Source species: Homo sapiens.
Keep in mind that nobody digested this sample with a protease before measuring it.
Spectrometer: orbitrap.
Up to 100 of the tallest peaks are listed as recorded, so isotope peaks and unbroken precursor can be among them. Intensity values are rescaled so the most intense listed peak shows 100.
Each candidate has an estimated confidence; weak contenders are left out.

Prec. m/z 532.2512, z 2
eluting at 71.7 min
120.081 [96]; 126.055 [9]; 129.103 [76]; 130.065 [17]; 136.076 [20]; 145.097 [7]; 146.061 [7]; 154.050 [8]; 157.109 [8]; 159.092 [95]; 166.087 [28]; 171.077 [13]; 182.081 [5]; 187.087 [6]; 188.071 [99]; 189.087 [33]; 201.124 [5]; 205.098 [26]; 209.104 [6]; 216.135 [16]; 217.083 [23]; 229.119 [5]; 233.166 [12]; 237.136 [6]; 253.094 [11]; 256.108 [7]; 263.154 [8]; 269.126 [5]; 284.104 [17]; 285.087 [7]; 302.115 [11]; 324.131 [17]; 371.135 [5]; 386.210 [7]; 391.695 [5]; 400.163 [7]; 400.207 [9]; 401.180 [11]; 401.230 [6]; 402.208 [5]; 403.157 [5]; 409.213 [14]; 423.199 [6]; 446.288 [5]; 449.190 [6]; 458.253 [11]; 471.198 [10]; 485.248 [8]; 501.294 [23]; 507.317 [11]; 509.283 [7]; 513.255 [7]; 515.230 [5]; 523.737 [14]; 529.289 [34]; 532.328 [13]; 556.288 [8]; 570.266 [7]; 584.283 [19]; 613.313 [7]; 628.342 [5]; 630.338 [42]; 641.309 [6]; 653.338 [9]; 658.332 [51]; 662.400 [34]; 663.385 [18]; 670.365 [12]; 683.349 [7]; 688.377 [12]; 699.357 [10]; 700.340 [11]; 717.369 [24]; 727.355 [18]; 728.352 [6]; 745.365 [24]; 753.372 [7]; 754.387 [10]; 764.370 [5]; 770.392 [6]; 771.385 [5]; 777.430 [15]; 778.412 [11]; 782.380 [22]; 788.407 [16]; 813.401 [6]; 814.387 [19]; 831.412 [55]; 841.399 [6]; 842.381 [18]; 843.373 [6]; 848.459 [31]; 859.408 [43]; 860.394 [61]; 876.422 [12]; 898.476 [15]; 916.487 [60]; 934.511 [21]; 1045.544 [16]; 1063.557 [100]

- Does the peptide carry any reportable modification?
  Negative.

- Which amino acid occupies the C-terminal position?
  It is tryptophan (W).

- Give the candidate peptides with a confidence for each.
  RPFGAESNW [0.99]

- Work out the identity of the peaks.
  205.098	y1
401.230	b3
458.253	b4
529.289	b5
658.332	b6
745.365	b7
859.408	b8
187.087	y1-H2O
302.115	y2-NH3
237.136	b2-NH3
641.309	b6-NH3
727.355	b7-H2O
841.399	b8-H2O
842.381	b8-NH3
501.294	a5
630.338	a6
717.369	a7
831.412	a8
523.737	prec-NH3++
120.081	immonium F
159.092	immonium W
728.352	b7-H2O isotope
Likely also present: LFDHAVSKF, 2+, precursor 532.28. Ions: y1 166.087, b5 584.283, b6 683.349, y6 688.377, b8 898.476